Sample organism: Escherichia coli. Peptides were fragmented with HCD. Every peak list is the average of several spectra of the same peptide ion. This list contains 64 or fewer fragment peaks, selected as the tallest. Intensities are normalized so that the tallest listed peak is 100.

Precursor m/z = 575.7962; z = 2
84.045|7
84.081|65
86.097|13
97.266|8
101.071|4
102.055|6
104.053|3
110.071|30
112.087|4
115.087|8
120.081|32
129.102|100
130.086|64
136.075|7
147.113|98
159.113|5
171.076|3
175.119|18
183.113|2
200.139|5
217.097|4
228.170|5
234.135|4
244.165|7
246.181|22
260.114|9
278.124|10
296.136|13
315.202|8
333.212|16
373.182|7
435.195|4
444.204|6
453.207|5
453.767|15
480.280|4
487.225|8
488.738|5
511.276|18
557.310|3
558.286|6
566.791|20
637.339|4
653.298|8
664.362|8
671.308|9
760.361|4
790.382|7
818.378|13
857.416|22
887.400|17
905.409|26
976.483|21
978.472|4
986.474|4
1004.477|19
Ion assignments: y1 +K 147.113; y2 +V 246.181; y3 +S 333.212; y4 +F 480.280; y6 +PS 664.362; y9^2 +SRN 511.276; b3 +ESR 373.182; b4 +N 487.225; b6 +PS 671.308; b7 +F 818.378; b8 +S 905.409; b8^2 453.207; b9 +V 1004.477; y1-18 129.102; y1-17 130.086; y2-18 228.170; y3-18 315.202; b6-18 653.298; b8-18 887.400; b8-18^2 444.204; b9-18 986.474; a1 102.055; a7 790.382; a9 976.483; prec-18^2 566.791; imm E-18 84.045; imm K-17 84.081; imm R-17 112.087; imm F 120.081
Candidate sequences:
1) ESRNPSFSVK (0.99)
Formula: C49H79N15O17; Explained intensity: 74%; Bond coverage: 7 of 9; Protein's organism: Escherichia coli; Order taken from the database: S2-R3, P5-S6